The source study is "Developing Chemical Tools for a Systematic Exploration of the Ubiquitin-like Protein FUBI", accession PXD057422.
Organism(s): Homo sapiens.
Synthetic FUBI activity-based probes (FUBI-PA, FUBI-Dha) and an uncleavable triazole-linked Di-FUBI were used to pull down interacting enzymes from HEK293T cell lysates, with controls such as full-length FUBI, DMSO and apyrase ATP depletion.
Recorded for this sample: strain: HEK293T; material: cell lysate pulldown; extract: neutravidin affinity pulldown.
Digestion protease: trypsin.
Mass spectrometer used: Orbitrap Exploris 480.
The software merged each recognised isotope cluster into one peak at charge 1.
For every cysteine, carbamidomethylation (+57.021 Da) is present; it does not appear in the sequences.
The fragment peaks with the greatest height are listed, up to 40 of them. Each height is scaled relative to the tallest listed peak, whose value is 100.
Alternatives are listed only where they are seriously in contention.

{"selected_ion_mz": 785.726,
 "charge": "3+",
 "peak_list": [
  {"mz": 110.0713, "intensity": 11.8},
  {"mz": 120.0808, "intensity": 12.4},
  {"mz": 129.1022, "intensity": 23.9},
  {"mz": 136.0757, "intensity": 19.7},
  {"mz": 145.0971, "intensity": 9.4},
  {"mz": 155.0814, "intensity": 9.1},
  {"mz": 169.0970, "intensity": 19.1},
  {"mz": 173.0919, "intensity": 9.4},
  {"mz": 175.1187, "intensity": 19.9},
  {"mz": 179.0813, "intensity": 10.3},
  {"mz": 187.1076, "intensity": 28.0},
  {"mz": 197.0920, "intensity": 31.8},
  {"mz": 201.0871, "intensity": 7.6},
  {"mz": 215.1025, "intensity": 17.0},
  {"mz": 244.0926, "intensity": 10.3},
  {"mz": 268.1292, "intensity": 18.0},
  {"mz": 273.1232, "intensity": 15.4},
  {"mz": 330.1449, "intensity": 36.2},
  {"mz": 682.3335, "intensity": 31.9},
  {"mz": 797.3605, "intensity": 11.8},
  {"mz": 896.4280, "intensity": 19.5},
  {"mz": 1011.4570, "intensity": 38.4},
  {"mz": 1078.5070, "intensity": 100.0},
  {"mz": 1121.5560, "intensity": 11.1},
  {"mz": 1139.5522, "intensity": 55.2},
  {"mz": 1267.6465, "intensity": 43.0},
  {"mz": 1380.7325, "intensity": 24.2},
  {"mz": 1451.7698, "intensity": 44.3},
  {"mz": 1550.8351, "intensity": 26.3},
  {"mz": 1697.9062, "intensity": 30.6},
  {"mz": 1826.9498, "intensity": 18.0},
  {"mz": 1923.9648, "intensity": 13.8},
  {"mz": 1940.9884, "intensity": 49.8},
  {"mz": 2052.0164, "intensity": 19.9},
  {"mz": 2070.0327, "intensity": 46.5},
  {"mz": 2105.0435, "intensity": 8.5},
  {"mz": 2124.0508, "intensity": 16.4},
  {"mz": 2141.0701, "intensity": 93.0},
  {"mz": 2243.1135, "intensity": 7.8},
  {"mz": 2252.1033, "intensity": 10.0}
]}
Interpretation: [Acetyl]-ATAENEFVALKKDVDCAYLR - 80%
Observed mass: 2354.156 Da
Ions assigned: 120.0808: immonium F; 136.0757: immonium Y; 145.0971: int(TA-CO); 155.0814: int(TA-H2O); 173.0919: int(TA); 175.1187: y1+; 187.1076: a2+; 197.0920: b2-H2O+; 201.0871: int(AE); 215.1025: b2+; 244.0926: int(EN); 268.1292: b3-H2O+; 682.3335: y5+; 797.3605: y6+; 896.4280: y7+; 1011.4570: y8+; 1121.5560: y19++; 1139.5522: y9+; 1267.6465: y10+; 1380.7325: y11+; 1451.7698: y12+; 1550.8351: y13+; 1697.9062: y14+; 1826.9498: y15+; 1923.9648: y16-NH3+; 1940.9884: y16+; 2052.0164: y17-H2O+; 2070.0327: y17+; 2124.0508: y18-NH3+; 2141.0701: y18+